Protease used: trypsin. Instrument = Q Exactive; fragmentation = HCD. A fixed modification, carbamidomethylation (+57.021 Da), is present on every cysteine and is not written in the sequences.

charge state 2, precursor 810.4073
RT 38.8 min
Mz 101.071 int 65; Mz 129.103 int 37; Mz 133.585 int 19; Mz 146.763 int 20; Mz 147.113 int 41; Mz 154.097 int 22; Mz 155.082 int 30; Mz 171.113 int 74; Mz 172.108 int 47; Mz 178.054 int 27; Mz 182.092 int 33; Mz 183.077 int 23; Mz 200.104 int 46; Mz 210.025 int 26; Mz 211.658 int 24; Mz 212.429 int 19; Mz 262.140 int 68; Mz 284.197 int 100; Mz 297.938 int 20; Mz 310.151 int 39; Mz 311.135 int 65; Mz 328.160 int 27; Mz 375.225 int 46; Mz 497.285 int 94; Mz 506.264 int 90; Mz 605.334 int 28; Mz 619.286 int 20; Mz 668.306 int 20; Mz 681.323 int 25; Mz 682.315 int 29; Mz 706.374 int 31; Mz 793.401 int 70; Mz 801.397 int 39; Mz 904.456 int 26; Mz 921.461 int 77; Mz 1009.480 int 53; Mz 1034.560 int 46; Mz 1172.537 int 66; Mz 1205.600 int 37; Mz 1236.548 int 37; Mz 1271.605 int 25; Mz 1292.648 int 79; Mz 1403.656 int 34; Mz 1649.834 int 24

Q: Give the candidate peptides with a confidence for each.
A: QAQSGNIQSTVMLDK [99%]

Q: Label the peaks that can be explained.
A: 147.113 (y1); 262.140 (y2); 375.225 (y3); 506.264 (y4); 605.334 (y5); 706.374 (y6); 793.401 (y7); 921.461 (y8); 1034.560 (y9); 1205.600 (y11); 1292.648 (y12); 200.104 (b2); 328.160 (b3); 129.103 (y1-H2O); 904.456 (y8-NH3); 1403.656 (y13-NH3); 182.092 (b2-H2O); 183.077 (b2-NH3); 310.151 (b3-H2O); 311.135 (b3-NH3); 681.323 (b7-H2O); 682.315 (b7-NH3); 101.071 (a1); 172.108 (a2); 801.397 (precursor-H2O^2)

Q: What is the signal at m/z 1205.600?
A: m/z: 1205.600 | Ion: y11 | Description: the last 11 residues (GNIQSTVMLDK), charge 1+

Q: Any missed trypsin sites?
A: None present.

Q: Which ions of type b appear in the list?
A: b2 and b3.